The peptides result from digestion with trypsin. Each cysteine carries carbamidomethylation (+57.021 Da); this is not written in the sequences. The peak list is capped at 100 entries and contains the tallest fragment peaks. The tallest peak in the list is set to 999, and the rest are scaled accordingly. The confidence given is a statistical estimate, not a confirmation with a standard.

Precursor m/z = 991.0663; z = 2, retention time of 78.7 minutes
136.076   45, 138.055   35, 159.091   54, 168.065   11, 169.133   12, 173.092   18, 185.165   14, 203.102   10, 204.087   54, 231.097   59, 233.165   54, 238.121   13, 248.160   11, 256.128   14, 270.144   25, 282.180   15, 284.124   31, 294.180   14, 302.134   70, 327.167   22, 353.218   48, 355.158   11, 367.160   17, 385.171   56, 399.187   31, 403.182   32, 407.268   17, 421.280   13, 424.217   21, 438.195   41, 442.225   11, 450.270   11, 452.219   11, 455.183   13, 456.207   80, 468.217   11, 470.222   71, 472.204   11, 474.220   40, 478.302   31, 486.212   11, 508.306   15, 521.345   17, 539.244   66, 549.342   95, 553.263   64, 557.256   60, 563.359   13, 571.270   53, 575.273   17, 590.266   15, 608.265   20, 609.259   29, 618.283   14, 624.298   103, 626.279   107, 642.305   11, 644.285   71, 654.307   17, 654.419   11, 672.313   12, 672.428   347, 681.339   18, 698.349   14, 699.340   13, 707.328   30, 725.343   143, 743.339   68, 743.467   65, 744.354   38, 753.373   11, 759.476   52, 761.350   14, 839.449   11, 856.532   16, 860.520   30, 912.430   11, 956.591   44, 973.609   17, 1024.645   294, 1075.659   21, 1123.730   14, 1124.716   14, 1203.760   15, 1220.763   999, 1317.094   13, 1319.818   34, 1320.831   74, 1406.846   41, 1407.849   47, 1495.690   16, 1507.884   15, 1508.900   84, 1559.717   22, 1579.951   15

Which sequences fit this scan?
TEATATSVPVPALAPLTITK - confident, 99%

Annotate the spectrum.
1220.763 is y12 | 672.428 is y6 | 1024.645 is y10 | 549.342 is internal PVPALA | 456.207 is b5-H2O | 644.285 is b7-H2O | 302.134 is b3 | 743.467 is y7 | 557.256 is b6-H2O | 231.097 is b2 | 385.171 is b4-H2O | 353.218 is internal PALA | 1407.849 is y14 M+1 | 1406.846 is y14 | 474.220 is b5 | 1319.818 is y13 | 403.182 is b4 | 478.302 is internal PVPAL | 284.124 is b3-H2O | 173.092 is internal AT | 575.273 is b6 | 282.180 is internal PAL | 294.180 is internal PVP | 654.419 is y6-H2O | 450.270 is internal PALAP | 248.160 is y2 | 203.102 is a2

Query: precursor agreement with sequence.
The calculated m/z is 991.0644, so the error is +1.9 ppm.

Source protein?
UDENN domain-containing protein (SMACR_09128, A0A8S8ZGG5), residues 869 to 888.

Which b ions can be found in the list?
b2, b3, b4, b5 and b6.

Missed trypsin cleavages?
No site was missed.